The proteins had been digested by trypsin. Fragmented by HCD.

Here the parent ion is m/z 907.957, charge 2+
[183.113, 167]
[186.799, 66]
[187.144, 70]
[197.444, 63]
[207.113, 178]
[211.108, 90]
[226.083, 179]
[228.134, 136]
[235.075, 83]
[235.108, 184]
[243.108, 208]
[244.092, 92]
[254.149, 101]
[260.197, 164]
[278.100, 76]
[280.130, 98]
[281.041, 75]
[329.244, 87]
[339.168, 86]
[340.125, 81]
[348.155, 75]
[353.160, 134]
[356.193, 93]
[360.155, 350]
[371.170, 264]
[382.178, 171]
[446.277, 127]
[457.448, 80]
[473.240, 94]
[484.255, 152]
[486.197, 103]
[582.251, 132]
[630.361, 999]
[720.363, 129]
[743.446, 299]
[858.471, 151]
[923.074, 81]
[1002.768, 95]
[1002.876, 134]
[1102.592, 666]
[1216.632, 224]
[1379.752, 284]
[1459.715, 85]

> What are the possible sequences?
1. LNQNENPFDLPSWLK | 99%

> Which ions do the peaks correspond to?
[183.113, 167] unknown
[186.799, 66] unknown
[187.144, 70] unknown
[197.444, 63] unknown
[207.113, 178] unknown
[211.108, 90] b2-NH3
[226.083, 179] internal-NE-H2O
[228.134, 136] b2
[235.075, 83] unknown
[235.108, 184] unknown
[243.108, 208] internal-NQ
[244.092, 92] internal-NE
[254.149, 101] unknown
[260.197, 164] y2
[278.100, 76] unknown
[280.130, 98] unknown
[281.041, 75] unknown
[329.244, 87] unknown
[339.168, 86] b3-NH3
[340.125, 81] unknown
[348.155, 75] unknown
[353.160, 134] internal-PSW-H2O
[356.193, 93] b3
[360.155, 350] internal-PFD
[371.170, 264] internal-PSW
[382.178, 171] unknown
[446.277, 127] y3
[457.448, 80] unknown
[473.240, 94] internal-PFDL
[484.255, 152] internal-LPSW
[486.197, 103] internal-NQNE
[582.251, 132] b5-NH3
[630.361, 999] y5
[720.363, 129] unknown
[743.446, 299] y6
[858.471, 151] y7
[923.074, 81] unknown
[1002.768, 95] unknown
[1002.876, 134] unknown
[1102.592, 666] y9
[1216.632, 224] y10
[1379.752, 284] unknown
[1459.715, 85] y12

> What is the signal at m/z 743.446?
The peak at m/z 743.446 comes from y6, that is, the last 6 residues (LPSWLK), charge 1+.